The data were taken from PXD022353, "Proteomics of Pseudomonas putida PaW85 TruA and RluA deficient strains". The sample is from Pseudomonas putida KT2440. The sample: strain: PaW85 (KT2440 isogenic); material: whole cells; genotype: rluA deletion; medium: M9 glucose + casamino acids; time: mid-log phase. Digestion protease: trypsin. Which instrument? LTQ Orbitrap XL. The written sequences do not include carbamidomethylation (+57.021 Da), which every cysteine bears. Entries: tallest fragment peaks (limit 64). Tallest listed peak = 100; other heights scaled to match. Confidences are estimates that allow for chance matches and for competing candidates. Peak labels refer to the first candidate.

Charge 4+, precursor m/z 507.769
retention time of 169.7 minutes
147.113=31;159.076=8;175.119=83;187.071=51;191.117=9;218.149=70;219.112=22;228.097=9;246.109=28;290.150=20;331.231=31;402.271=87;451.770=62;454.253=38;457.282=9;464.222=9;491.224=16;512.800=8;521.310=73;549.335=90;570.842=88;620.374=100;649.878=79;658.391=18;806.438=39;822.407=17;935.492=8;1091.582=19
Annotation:
  147.113 y1
  159.076 int GT
  187.071 int GE
  191.117 int AF-CO
  218.149 y2
  219.112 int AF
  228.097 b3-H2O
  246.109 b3
  290.150 int AFA
  331.231 y3
  402.271 y4
  464.222 int PTHQ
  549.335 y5
  620.374 y6
  806.438 y8
  822.407 b8
  935.492 b9
  1091.582 b11
What it could be: {"SGTLPTHQIVGMGEAFAIAK": "firm, 99%"}
Mods: none
Chemical formula: C90H146N24O27S
Explained intensity: 58%
Source protein: Cysteine desulfurase IscS (iscS, Q88PK8)
Residues: 241-260
Taxon: Pseudomonas putida
Stretches of unproven order: S1-T3, L4-Q8, V10-G11, G13-E14